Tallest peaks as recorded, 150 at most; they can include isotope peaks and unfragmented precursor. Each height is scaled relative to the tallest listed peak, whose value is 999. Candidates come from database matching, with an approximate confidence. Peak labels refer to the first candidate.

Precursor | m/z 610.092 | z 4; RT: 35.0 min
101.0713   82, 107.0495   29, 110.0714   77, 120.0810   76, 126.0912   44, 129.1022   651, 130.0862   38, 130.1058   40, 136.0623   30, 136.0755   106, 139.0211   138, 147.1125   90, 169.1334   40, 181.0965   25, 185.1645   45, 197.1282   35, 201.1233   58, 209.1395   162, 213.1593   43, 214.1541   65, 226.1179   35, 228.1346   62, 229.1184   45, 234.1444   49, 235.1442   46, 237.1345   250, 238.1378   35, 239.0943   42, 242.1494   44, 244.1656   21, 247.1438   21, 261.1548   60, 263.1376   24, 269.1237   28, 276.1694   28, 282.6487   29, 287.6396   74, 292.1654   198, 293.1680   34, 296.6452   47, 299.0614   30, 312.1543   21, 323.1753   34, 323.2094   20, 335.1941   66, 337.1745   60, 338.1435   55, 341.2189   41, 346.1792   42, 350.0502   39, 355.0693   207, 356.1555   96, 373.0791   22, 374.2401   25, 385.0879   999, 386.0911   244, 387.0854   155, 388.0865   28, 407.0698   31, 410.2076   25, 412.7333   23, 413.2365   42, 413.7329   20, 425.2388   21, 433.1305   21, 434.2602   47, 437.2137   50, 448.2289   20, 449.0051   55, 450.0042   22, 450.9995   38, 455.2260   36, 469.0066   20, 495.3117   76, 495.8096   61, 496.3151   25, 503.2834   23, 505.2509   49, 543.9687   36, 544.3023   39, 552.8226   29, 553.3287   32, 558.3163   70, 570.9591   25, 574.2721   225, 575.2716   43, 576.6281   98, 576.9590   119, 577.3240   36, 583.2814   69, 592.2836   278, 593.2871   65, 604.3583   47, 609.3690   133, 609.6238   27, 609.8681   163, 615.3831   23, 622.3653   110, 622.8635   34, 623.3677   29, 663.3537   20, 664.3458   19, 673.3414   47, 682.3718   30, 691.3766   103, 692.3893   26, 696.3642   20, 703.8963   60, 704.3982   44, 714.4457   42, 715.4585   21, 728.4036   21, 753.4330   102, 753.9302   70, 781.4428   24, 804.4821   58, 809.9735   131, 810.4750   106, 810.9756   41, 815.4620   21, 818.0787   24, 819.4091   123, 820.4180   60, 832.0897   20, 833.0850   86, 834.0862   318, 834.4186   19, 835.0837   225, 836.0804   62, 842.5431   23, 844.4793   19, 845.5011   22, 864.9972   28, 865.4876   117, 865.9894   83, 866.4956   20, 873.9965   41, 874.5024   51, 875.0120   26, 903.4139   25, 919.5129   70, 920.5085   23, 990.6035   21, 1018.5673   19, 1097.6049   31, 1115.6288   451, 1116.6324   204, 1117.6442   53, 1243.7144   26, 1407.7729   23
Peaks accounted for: 101.0713 immonium Q | 110.0714 immonium H | 126.0912 immonium K(ac)-NH3 | 129.1022 y1-H2O | 130.0862 y1-NH3 | 130.1058 y1-H2O M+1 | 136.0755 immonium Y | 147.1125 y1 | 209.1395 a2 | 234.1444 y2 | 237.1345 b2 | 238.1378 b2 M+1 | 269.1237 int. PGGG | 287.6396 b7-H2O++ | 296.6452 b7++ | 312.1543 int. PVD | 335.1941 y3 | 337.1745 b8-H2O++ | 341.2189 int. VQI | 346.1792 b8++ | 356.1555 int. PGGGS | 410.2076 b9++ | 425.2388 int. PVDL | 434.2602 y4 | 448.2289 b5 | 455.2260 int. PGGGSV | 505.2509 b6 | 558.3163 y10++ | 574.2721 b7-H2O | 575.2716 b7-H2O M+1 | 592.2836 b7 | 593.2871 b7 M+1 | 622.3653 y11++ | 622.8635 y11++ M+1 | 623.3677 y11++ M+2 | 673.3414 b8-H2O | 682.3718 int. PVDLSK[Acetyl] | 703.8963 y12++ | 704.3982 y12++ M+1 | 753.4330 y13++ | 753.9302 y13++ M+1 | 804.4821 y7 | 809.9735 y14++ | 810.4750 y14++ M+1 | 810.9756 y14++ M+2 | 819.4091 b9 | 820.4180 b9 M+1 | 864.9972 y15-H2O++ | 865.4876 y15-NH3++ | 865.9894 y15-NH3++ M+1 | 866.4956 y15-NH3++ M+2 | 919.5129 y8 | 920.5085 y8 M+1 | 1018.5673 y9 | 1115.6288 y10 | 1116.6324 y10 M+1 | 1117.6442 y10 M+2 | 1243.7144 y11
Assignment: HVPGGGSVQIVYKPVDLSK[Acetyl]VTSK
P(correct): 0.85
Chemical formula: C110H181N29O33
Calculated monoisotopic mass: 2436.3377 Da
Cleavages seen: 17 of 22
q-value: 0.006
Protein match: Microtubule-associated protein tau (MAPT, P10636)
Stretches of unproven order: H1-V2, P3-G5, L17-K19

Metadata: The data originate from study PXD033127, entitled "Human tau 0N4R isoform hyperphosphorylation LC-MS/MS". organism=Homo sapiens. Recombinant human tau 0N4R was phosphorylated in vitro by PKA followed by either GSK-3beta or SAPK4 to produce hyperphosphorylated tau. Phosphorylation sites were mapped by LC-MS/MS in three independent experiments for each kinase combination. Proteins were digested with trypsin. Measurements were performed with Q Exactive as the instrument.